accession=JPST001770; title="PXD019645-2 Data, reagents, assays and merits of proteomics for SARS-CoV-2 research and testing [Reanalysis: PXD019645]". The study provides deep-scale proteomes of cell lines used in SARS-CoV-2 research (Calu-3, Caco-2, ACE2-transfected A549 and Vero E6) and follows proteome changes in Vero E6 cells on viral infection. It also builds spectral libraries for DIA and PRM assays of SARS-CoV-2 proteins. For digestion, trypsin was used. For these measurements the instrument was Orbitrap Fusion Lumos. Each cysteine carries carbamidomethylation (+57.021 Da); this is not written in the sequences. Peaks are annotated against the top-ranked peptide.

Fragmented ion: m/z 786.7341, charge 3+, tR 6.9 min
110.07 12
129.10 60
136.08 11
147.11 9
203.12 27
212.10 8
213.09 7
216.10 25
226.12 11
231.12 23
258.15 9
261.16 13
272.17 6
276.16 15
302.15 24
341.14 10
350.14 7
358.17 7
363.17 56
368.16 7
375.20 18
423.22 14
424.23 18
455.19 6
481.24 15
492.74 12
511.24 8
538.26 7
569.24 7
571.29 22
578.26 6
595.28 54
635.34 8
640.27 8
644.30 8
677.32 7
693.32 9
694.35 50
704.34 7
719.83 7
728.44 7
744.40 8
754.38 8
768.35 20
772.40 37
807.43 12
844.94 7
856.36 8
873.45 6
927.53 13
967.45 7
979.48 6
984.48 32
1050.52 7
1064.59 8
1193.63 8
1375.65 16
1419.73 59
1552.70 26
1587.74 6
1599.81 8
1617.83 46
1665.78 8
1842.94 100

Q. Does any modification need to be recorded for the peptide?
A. No.

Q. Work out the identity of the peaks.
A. y2 +PR = 272.17, y7 = 728.44, y9 +AQ = 927.53, y10 +H = 1064.59, y11 +E = 1193.63, y13 +PE = 1419.73, y15 +PT = 1617.83, y16++ +A = 844.94, y17++ +G = 873.45, y18 +P = 1842.94, y19++ +D = 979.48, b2 +MV = 231.12, b3 +A = 302.15, y15-H2O = 1599.81, b6-H2O = 595.28, a2 = 203.12, int. PGA = 226.12, int. DPGA = 341.14, imm H = 110.07

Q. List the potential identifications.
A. MVAVDPGAPTPEEHAQGAVTKPR - high

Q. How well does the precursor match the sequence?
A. The error is +0.3 ppm relative to the theoretical m/z of 786.7339.